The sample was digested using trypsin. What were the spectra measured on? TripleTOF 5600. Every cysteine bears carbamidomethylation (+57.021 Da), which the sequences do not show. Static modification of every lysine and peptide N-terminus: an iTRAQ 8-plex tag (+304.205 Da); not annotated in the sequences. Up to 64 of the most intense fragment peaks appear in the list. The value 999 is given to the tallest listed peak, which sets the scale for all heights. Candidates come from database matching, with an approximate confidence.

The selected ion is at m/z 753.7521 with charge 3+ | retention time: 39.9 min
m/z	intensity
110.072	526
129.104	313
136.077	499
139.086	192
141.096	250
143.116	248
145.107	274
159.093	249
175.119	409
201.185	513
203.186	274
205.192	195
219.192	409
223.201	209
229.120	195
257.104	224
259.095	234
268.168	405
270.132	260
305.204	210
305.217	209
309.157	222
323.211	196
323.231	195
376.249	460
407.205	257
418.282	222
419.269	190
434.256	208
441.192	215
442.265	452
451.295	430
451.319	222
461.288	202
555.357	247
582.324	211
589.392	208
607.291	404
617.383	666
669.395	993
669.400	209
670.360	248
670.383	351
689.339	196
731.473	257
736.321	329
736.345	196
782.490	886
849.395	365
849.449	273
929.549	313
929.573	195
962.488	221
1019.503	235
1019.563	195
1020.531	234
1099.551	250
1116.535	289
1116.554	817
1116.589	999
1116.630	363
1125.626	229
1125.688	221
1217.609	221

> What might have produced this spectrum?
HLNLFLTPGLLEAETMR (99%)

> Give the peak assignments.
175.119 -> y(1); 407.205 -> y(3); 607.291 -> y(5); 736.321 -> y(6); 962.488 -> y(8); 1019.503 -> y(9); 1116.589 -> y(10); 1217.609 -> y(11); 442.265 -> b(1); 555.357 -> b(2); 669.400 -> b(3); 782.490 -> b(4); 929.549 -> b(5); 1099.551 -> y(10)-NH3; 1125.688 -> b(7)-H2O; 110.072 -> immonium H